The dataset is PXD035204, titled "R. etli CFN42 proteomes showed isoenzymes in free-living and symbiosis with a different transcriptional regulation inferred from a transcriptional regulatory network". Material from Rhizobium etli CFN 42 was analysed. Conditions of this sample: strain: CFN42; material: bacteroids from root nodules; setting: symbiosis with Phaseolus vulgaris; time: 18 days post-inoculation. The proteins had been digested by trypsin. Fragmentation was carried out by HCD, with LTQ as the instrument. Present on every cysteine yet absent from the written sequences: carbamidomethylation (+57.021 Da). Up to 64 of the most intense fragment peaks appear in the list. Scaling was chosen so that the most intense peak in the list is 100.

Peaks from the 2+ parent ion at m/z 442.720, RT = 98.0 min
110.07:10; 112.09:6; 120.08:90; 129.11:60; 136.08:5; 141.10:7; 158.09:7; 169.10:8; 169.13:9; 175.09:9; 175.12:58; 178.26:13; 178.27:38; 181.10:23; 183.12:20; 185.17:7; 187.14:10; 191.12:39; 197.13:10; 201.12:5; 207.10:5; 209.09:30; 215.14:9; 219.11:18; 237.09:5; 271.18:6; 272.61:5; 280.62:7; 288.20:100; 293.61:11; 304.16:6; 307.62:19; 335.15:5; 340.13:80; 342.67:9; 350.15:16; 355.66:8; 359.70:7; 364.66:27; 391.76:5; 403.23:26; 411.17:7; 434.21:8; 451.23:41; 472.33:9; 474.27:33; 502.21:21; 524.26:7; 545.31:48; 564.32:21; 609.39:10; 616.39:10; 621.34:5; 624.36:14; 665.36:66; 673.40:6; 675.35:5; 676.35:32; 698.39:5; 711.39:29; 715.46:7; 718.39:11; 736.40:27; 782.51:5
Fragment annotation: 175.12 (y1 +R) | 288.20 (y2 +L) | 403.23 (y3 +D) | 474.27 (y4 +A) | 545.31 (y5 +A) | 676.35 (y6 +M) | 209.09 (b2 +[Gln->pyro-Glu]-QP) | 340.13 (b3 +M) | 411.17 (b4 +A) | 158.09 (y1-NH3) | 271.18 (y2-NH3) | 181.10 (a2) | 434.21 (prec-NH3++) | 112.09 (immonium R-NH3)
Candidates:
#1 [Gln->pyro-Glu]-QPMAADLR - almost certain
Modifications: cyclisation to pyroglutamate on the N-terminus; Bond coverage: 6 of 7; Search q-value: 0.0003; Source protein: Phosphate-specific transport system accessory protein PhoU (phoU, Q2KCV4); Protein positions: 76-83; Species: Rhizobium etli; Observed mass: 883.425 Da
Likely interfering peptide: FATLFER (2+), giving 219.11 (b2) | 304.16 (y2) | 451.23 (y3) | 564.32 (y4) | 665.36 (y5) | 736.40 (y6)